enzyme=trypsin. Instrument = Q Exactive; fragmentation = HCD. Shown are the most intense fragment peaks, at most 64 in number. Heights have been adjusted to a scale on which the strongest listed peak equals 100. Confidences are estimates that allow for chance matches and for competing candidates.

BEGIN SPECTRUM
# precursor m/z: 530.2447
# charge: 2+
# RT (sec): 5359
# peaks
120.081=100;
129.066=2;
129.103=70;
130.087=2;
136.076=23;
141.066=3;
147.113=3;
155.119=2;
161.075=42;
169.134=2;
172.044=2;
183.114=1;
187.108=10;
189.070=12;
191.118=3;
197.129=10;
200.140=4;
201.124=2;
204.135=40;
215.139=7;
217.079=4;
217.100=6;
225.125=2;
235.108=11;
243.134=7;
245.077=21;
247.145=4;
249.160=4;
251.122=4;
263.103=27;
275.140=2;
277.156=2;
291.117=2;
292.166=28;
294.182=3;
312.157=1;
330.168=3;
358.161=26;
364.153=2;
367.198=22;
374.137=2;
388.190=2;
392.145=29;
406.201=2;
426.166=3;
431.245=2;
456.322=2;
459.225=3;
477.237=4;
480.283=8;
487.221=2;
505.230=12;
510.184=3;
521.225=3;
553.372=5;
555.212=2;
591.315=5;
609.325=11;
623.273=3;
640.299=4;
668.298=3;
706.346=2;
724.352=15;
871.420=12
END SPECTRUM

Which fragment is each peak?
imm(F) 120.08
imm(Y) 136.08
a2 161.08
y2-NH3 187.11
b2 189.07
y2 204.14
int. EL-CO 215.14
int. EL-H2O 225.13
int. FD-CO 235.11
int. EL 243.13
int. DE 245.08
int. LY-CO 249.16
int. FD 263.10
int. LY 277.16
int. YK 292.17
int. DEL 358.16
y3 367.20
int. FDE-H2O 374.14
int. ELY-H2O 388.19
int. FDE 392.15
int. ELY 406.20
y4 480.28
int. FDEL 505.23
int. DELY 521.23
y5-H2O 591.32
y5 609.33
y6-H2O 706.35
y6 724.35
y7 871.42

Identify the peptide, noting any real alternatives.
GMFDELYKG [confident, 99%]

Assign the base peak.
At m/z 120.081: imm(F), corresponding to the immonium ion of phenylalanine.

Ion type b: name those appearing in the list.
b2.